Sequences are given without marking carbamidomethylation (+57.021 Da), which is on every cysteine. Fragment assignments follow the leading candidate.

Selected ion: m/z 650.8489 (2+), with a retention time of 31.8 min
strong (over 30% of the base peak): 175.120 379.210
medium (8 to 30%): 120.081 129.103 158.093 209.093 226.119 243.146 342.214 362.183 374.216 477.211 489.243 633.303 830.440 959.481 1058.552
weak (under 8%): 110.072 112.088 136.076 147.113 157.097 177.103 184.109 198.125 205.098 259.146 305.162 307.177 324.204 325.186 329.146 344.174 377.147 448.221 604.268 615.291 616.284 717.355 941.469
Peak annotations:
y1+ +R	175.120
y3+ +AQ	374.216
y4+ +D	489.243
y5+ +D	604.268
y6+ +L	717.355
y7+ +L	830.440
y8+ +E	959.481
y9+ +V	1058.552
b2+ +NK	243.146
b3+ +V	342.214
y1-NH3+	158.093
y8-H2O+	941.469
b2-NH3+	226.119
b3-H2O+	324.204
b3-NH3+	325.186
imm R-NH3	112.088
Best hit: NKVELLDDAQR 99%
Molecular formula: C54H93N17O20
Calculated monoisotopic mass: 1299.6783 Da
Error: +3.8 ppm
Explained intensity: 40%
Backbone bonds with an ion: 8 of 10
Protein's organism: Kuenenia stuttgartiensis
Measured neutral mass: 1299.683 Da

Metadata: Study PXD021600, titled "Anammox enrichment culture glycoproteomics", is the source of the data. The study covers Candidatus Kuenenia stuttgartensis and Candidatus Brocadia sapporoensis. Recorded for this sample: material: enrichment culture biomass. Enzymatic digestion was performed using trypsin. Instrument and fragmentation method: Q Exactive, HCD.